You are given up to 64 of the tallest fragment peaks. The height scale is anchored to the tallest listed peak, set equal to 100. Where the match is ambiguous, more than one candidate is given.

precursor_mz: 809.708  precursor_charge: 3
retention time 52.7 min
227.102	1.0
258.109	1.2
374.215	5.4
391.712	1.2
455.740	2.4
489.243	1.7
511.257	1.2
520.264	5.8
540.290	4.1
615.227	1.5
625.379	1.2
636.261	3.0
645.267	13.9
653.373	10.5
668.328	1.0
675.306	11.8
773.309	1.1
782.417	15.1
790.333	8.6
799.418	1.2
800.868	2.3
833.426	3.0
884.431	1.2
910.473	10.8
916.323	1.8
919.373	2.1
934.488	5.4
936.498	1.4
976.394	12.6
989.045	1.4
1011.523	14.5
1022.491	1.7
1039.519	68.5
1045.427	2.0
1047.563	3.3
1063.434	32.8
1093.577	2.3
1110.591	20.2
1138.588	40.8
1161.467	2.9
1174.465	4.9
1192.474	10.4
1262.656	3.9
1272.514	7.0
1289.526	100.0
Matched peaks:
m/z 374.22: y3 +ARQ
m/z 489.24: y4 +D
m/z 675.31: y6 +GE
m/z 790.33: y7 +D
m/z 919.37: y8 +E
m/z 976.39: y9 +G
m/z 1063.43: y10 +S
m/z 1192.47: y11 +E
m/z 1289.53: y12 +P
m/z 645.27: y12²⁺
m/z 540.29: b5
m/z 653.37: b6 +L
m/z 782.42: b7 +E
m/z 391.71: b7²⁺
m/z 910.47: b8 +Q
m/z 455.74: b8²⁺
m/z 1039.52: b9 +E
m/z 520.26: b9²⁺
m/z 1138.59: b10 +V
m/z 773.31: y7-NH3
m/z 1045.43: y10-H2O
m/z 1174.47: y11-H2O
m/z 636.26: y12-H2O²⁺
m/z 1022.49: b9-NH3
m/z 511.26: b9-H2O²⁺
m/z 625.38: a6
m/z 1011.52: a9
m/z 1110.59: a10
m/z 227.10: PE internal
m/z 258.11: EQ internal
m/z 615.23: PESGED internal
m/z 668.33: PALEQE internal
Candidate: SRQPALEQEVPESGEDGEDARQ
Conf.: 99%
Mods: none
Formula: C97H155N31O42
Monoisotopic mass: 2426.0946 Da
Share of listed intensity explained: 92%
Backbone bonds with an ion: 14 of 21
From protein: Dense granule protein 7 (GRA7, O00933)
Organism: Toxoplasma gondii

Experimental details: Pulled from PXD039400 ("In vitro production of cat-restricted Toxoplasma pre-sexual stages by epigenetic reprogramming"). Species in the dataset: Homo sapiens and Toxoplasma gondii RH. The study tests whether the transcription factors AP2XII-1 and AP2XI-2 repress merozoite genes in Toxoplasma tachyzoites. Human fibroblasts were infected with an RH strain in which both factors carry auxin-inducible degrons. The cells were treated with indole-3-acetic acid for 24, 32 or 48 h or mock-treated, and whole-proteome changes were measured in three biological replicates per condition. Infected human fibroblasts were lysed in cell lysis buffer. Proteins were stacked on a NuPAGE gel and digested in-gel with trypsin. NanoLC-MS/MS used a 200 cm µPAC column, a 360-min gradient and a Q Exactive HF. Experimental condition: strain: RH AP2XII-1 mAID / AP2XI-2 mAID; material: infected human foreskin fibroblast cells; genotype: AP2XII-1 and AP2XI-2 conditional double knockdown (auxin-inducible degron); treatment: indole-3-acetic acid (AP2 depletion); time: 48 h; medium: DMEM with 10% fetal bovine serum. Protease: trypsin. MS/MS acquired on Q Exactive HF.